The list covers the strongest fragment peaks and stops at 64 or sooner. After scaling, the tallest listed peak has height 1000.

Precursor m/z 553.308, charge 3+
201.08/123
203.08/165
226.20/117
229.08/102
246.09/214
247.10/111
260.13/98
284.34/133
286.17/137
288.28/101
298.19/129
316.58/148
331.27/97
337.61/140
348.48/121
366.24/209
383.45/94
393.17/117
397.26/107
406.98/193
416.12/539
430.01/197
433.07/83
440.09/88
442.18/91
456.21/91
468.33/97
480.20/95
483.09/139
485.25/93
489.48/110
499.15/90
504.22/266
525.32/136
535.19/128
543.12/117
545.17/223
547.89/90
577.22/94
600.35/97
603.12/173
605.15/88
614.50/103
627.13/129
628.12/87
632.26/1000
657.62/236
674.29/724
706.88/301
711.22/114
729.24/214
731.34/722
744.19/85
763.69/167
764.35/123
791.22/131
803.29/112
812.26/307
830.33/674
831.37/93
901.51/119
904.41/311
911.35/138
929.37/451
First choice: MNVNDRTQAVVVAIK
Posterior probability: 99%
Molecular formula: C70H124N22O22S; Calculated monoisotopic mass: 1656.8981 Da; Matched intensity: 16%; Cleavages seen: 8 of 14; Species: Bacillus subtilis; Measured neutral mass: 1656.902 Da; Order taken from the database: M1-N2, R6-T7, A9-V12, I14-K15
Assigned peaks:
416.12,b7²⁺
706.88,y13²⁺
657.62,y12²⁺
246.09,b2
543.12,y10²⁺
229.08,b2-NH3
260.13,y2
600.35,y11²⁺
331.27,y3
480.20,b8²⁺
442.18,b4-NH3

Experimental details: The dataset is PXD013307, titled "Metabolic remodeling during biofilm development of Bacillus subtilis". Organism: Bacillus subtilis subsp. subtilis NCIB 3610 = ATCC 6051 = DSM 10. Recorded for this sample: strain: NCIB 3610; material: pellicle biofilm cells; time: 28 h. Digestion of the proteins employed trypsin. MS/MS fragmentation: HCD. Fragment m/z values are accurate only to about 0.5.